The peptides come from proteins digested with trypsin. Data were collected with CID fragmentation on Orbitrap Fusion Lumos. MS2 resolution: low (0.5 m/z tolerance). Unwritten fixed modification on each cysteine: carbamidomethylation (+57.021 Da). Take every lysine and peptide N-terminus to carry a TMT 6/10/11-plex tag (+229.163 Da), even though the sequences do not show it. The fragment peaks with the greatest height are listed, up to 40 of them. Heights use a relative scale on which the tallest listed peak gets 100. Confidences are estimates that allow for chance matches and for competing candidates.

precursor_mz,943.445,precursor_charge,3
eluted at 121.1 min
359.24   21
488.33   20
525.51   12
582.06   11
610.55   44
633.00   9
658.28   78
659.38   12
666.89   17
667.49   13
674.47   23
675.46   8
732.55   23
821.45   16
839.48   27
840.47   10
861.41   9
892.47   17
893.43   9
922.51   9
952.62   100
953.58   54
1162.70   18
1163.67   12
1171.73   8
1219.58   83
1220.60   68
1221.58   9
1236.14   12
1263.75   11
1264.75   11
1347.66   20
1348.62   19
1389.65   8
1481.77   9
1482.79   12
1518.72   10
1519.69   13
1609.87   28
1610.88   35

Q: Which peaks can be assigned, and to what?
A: 952.62 is b6, 1219.58 is y11, 1220.60 is y11 M+1, 953.58 is b6 M+1, 610.55 is y11^2+, 1609.87 is b12, 839.48 is b5, 674.47 is y6 or y12^2+, 732.55 is b11-H2O^2+, 359.24 is y3 or b1, 488.33 is y4 or b2, 1347.66 is y12, 1348.62 is y12 M+1, 1162.70 is b8, 892.47 is y8, 821.45 is y7, 525.51 is b7^2+, 1163.67 is b8 M+1, 582.06 is b8^2+, 1263.75 is b9, 1264.75 is b9 M+1, 840.47 is b5 M+1, 893.43 is y8 M+1, 1481.77 is b11

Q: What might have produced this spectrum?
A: EESTYLPLTSMQPTEAM[+15.9949]GEEPSR
Conf.: confident